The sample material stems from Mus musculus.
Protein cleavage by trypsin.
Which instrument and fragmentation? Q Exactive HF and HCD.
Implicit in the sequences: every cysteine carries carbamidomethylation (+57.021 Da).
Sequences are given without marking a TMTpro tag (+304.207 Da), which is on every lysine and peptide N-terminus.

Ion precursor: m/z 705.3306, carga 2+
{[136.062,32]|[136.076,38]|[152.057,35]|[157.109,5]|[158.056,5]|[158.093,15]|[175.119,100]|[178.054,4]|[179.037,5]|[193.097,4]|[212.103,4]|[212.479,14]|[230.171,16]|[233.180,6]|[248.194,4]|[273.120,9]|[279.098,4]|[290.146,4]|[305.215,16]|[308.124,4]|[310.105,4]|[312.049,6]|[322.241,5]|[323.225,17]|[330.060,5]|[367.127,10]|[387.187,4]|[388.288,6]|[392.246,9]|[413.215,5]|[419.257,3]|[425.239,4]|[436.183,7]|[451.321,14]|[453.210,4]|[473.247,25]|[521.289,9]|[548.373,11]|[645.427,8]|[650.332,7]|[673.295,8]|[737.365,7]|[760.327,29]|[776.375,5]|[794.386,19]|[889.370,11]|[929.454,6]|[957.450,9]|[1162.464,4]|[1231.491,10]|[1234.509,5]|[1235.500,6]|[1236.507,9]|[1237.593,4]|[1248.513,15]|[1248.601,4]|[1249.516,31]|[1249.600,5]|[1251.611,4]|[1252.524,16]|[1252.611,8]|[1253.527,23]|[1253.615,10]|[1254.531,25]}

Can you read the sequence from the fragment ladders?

Precursor at m/z 705.3306 and 2+, hence neutral mass 1408.647 Da.

y-ion ladder, read starting at the C-terminus, from H2O plus a proton (19.018):
y1 175.119: +156.101 = R
y2 290.146: +115.027 = D
y3 453.210: +163.064 = Y
y5 673.295: +220.085 = maybe G + Y; order not shown
y6 760.327: +87.032 = S
y7 889.370: +129.043 = E
Gap between the last y ion and the whole peptide (MH+): 520.28 = maybe D + T, or E + S, after taking off the terminal +304.21; order not shown

In the b series, reading runs from the N-terminus and begins at a proton (1.007):
b1 392.246: +391.239 = S with the terminal +304.21
b2 521.289: +129.043 = perhaps E
b3 650.332: +129.043 = E
b4 737.365: +87.033 = S
b5 794.386: +57.021 = G
b6 957.450: +163.064 = Y
Last b ion to MH+ minus water: 434.19 = an unassigned stretch

These steps get as far as S(129.043 Da)ESGYYDR, leaving the gaps open.

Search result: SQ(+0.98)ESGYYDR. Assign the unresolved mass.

- Q(+0.98): calculated 129.043, observed 129.043
Calculated mass 1408.643 Da; observed 1408.647 Da.

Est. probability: 0.99
Peaks accounted for:
  136.076 imm. Y
  157.109 y1-H2O
  158.093 y1-NH3
  175.119 y1
  273.120 y2-NH3
  290.146 y2
  305.215 whole tag
  308.124 internal SGY
  392.246 b1
  436.183 y3-NH3
  453.210 y3
  521.289 b2
  650.332 b3
  673.295 y5
  737.365 b4
  760.327 y6
  776.375 b5-H2O
  794.386 b5
  889.370 y7
  929.454 a6
  957.450 b6